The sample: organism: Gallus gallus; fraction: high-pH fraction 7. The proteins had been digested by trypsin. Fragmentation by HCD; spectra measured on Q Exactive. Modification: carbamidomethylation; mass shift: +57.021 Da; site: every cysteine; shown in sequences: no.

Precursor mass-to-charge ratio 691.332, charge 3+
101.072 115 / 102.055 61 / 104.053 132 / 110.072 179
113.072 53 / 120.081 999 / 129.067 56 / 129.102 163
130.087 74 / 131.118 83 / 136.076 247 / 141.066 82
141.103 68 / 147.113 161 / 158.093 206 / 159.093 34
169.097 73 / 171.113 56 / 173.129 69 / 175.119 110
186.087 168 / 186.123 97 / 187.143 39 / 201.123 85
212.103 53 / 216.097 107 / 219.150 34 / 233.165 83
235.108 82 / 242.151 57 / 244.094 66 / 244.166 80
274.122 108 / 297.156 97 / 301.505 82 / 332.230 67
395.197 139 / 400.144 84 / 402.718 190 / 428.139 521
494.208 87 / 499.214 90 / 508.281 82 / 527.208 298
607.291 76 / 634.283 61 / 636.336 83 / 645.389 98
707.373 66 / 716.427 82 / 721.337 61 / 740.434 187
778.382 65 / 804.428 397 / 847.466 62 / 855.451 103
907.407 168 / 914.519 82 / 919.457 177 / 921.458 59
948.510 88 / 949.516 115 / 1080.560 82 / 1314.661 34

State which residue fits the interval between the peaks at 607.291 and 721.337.
The interval measures 114.046 and matches asparagine (N), residue mass 114.043.

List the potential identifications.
{"LCYGLNADFVDPAQITM[+15.9949]K": "very high"}

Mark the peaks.
147.113 [y1], 395.197 [y3], 508.281 [y4], 636.336 [y5], 707.373 [y6], 804.428 [y7], 402.718 [y7++], 919.457 [y8], 274.122 [b2], 494.208 [b4], 607.291 [b5], 721.337 [b6], 907.407 [b8], 129.102 [y1-H2O], 130.087 [y1-NH3], 740.434 [y7-CH4SO], 141.103 [int PA-CO], 158.093 [int NA-CO], 169.097 [int PA], 171.113 [int GL], 186.087 [int NA], 242.151 [int QI], 297.156 [int PAQ], 101.072 [Imm-Q], 104.053 [Imm-M], 120.081 [Imm-F], 136.076 [Imm-Y]

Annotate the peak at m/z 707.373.
For m/z 707.373, the assignment is y6: the last 6 residues (AQITMK), charge 1+.

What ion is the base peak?
Assignment for m/z 120.081: Imm-F, i.e. the immonium ion of phenylalanine.

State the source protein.
Ribonucleoside-diphosphate reductase (RCJMB04_2p9, Q5ZM69, Gallus gallus), residues 25 to 42.

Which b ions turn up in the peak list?
b2, b4, b5, b6 and b8.